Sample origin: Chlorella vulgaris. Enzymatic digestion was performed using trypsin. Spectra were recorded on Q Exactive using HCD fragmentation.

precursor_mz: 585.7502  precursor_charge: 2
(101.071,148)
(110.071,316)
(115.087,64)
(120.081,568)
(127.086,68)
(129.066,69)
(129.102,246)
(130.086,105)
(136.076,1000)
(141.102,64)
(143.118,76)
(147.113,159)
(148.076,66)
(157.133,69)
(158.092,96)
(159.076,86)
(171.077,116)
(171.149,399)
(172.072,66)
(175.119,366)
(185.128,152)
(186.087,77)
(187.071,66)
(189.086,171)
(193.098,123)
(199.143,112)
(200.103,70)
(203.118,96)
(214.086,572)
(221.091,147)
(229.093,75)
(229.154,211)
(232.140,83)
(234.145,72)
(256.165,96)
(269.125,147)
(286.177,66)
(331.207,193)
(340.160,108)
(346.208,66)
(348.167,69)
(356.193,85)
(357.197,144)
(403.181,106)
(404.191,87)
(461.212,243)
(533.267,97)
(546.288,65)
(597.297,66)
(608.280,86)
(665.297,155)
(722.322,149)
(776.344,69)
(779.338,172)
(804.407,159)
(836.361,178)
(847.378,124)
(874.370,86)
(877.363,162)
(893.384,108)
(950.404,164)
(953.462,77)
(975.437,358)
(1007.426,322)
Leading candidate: (cam)-YGGGGGGFGGGDR
Probability correct: 65%
Competing matches: YGGGGGGFGGGD(cam)R, probability 5%
Interpreted peaks for the first candidate: {"120.081": "F immonium", "136.076": "Y immonium", "158.092": "y(1)-NH3", "172.072": "GGG internal", "175.119": "y(1)", "193.098": "a(1)", "221.091": "b(1)", "229.093": "GGGG internal", "404.191": "y(4)", "461.212": "y(5)", "608.280": "y(6)", "665.297": "y(7)", "722.322": "y(8)", "779.338": "y(9)", "836.361": "y(10)", "893.384": "y(11)", "950.404": "y(12)"}